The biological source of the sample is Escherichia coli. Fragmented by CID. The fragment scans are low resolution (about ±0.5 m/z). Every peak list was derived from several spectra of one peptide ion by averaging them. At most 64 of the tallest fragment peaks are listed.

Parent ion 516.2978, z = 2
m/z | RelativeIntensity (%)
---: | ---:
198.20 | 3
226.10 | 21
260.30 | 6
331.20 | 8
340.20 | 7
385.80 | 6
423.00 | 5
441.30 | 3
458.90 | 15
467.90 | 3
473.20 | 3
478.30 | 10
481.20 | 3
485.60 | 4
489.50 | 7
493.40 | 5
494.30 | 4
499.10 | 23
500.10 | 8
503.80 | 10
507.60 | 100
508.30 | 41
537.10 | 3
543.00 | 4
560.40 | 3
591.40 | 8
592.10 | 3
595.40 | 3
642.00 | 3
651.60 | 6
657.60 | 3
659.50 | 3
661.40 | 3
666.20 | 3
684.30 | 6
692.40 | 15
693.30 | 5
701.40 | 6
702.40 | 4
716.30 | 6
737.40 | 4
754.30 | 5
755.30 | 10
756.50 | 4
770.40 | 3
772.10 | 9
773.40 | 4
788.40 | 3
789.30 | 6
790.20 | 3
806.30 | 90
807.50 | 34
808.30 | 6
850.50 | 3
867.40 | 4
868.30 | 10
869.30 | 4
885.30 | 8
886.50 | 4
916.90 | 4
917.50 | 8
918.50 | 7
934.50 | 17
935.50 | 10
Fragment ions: y2 260.30 | y3 331.20 | y4 478.30 | y5 591.40 | y6 692.40 | y7 806.30 | y8 934.50 | b2 226.10 | b3 340.20 | b4 441.30 | b6 701.40 | y7-H2O 788.40 | y8-NH3 917.50 | y8-H2O^2+ 458.90 | b6-NH3 684.30 | b7-H2O 754.30 | b7-NH3 755.30 | b8-H2O 867.40 | p-H2O^2+ 507.60 | y6 isotope 693.30 | y8 isotope 935.50
Match: PQNTLFAIK
Confidence: 0.99
PTMs: none
Share of listed intensity explained: 56%
Source protein: Chaperone protein DnaK (dnaK, P0A6Y8)
Protein positions: 62-70
Species: Escherichia coli
Order not fixed by the main ion series: I8-K9